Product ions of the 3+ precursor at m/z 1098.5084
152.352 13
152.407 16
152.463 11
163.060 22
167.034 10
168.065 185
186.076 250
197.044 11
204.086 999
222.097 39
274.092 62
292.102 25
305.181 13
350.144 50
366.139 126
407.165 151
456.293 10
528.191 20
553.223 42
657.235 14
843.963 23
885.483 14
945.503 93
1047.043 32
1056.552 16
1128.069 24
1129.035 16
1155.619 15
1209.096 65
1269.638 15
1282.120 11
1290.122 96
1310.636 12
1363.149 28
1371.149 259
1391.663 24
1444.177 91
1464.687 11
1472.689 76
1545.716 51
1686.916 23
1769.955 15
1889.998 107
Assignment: VTVRPGESVMVNISAK with an N-glycan of about 1607 Da, composition not settled
Chance of being right: 90%
Neutral mass: 3292.503 Da
Ions assigned: {"ox HexNAc-2H2O": 168.07, "ox HexNAc-H2O": 186.08, "ox HexNAc": 204.09, "y_3": 305.18, "ox HexHexNAc": 366.14, "b_4": 456.29, "ox Hex2HexNAc": 528.19, "Y0²⁺": 843.96, "Y1²⁺": 945.50, "Y2²⁺": 1047.04, "b_10": 1056.55, "Y3²⁺": 1128.07, "b_11": 1155.62, "Y4²⁺": 1209.10, "Y5²⁺": 1290.12, "Y0": 1686.92, "Y1": 1890.00}

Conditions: Digestion enzyme: trypsin. The technique used to fragment the peptides was HCD.